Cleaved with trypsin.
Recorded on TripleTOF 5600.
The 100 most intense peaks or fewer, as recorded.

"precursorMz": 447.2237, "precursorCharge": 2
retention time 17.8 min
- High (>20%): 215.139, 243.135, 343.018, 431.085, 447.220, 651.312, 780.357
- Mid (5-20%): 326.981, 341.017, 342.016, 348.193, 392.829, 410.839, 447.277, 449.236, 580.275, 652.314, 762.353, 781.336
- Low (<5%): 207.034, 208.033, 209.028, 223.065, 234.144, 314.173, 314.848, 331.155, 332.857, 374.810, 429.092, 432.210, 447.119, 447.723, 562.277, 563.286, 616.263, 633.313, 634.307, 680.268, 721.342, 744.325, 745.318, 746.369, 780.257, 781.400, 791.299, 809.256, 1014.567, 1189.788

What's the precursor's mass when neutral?
892.433 Da, from (m/z − 1.00728) × 2.

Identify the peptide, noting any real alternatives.
LEAMTNSK
Confidence: confident, 99%

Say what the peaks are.
y6 (651.312), y7 (780.357), a2 (215.139), b2 (243.135), y4 (449.236), y5 (580.275), y6+i (652.314), y7-H2O (762.353), y3 (348.193), b3 (314.173), y6-H2O (633.313), y2 (234.144), y3-NH3 (331.155), y4-NH3 (432.210), y5-H2O (562.277)

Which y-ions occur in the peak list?
y2, y3, y4, y5, y6 and y7.